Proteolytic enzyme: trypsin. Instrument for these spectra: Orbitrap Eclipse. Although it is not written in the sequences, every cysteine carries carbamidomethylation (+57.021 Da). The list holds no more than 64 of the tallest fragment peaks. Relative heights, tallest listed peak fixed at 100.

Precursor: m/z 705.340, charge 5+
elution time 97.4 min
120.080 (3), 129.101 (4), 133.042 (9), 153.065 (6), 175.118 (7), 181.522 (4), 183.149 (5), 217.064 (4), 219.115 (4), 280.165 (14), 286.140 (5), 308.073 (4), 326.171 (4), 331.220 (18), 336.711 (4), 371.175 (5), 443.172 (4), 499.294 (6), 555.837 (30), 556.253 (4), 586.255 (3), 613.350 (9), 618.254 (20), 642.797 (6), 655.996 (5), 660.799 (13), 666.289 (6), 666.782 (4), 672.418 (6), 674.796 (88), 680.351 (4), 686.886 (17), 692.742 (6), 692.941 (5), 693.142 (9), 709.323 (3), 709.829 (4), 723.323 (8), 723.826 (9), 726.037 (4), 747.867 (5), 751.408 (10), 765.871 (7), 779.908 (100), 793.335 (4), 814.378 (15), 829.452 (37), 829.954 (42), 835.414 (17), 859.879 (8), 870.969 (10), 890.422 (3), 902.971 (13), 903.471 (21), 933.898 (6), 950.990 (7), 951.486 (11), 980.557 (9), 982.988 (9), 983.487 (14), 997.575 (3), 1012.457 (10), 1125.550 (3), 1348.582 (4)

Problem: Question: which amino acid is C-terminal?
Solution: Arginine (R)

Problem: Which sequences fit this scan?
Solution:
1. KM[+15.9949]DNCKPCGGAIPLCM[+15.9949]VGEFDLPLDIIDRR 99%

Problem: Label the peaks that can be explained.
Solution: 779.908 [y13^2], 674.796 [b12^2], 829.954 [y14^2 13C], 829.452 [y14^2], 555.837 [y9^2], 903.471 [y15^2 13C], 618.254 [b11^2], 331.220 [y2], 686.886 [y11^2], 280.165 [y4^2], 983.487 [y16^2 13C], 902.971 [y15^2], 951.486 [y16-64^2 13C], 870.969 [y15-64^2], 751.408 [y12^2], 982.988 [y16^2], 133.042 [Imm-C(cam)], 980.557 [y8-17], 723.826 [b13^2 13C], 613.350 [y10^2], 723.323 [b13^2], 859.879 [b15^2], 950.990 [y16-64^2], 175.118 [y1], 672.418 [y5], 499.294 [y8^2], 666.289 [b12-17^2], 286.140 [int VGE], 371.175 [int PLC], 308.073 [int CM[+15.9949]], 793.335 [b6], 1348.582 [b12], 556.253 [int PCGGAI], 336.711 [y5^2], 443.172 [int PCGGA], 326.171 [int DLP], 120.080 [Imm-F], 997.575 [y8]

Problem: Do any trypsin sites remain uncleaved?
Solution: 2, located after K1 and R29.

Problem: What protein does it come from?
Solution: Geranylgeranyl diphosphate reductase, chloroplastic (KIW84_041657, A0A9D4XD85, Pisum sativum), residues 82 to 111.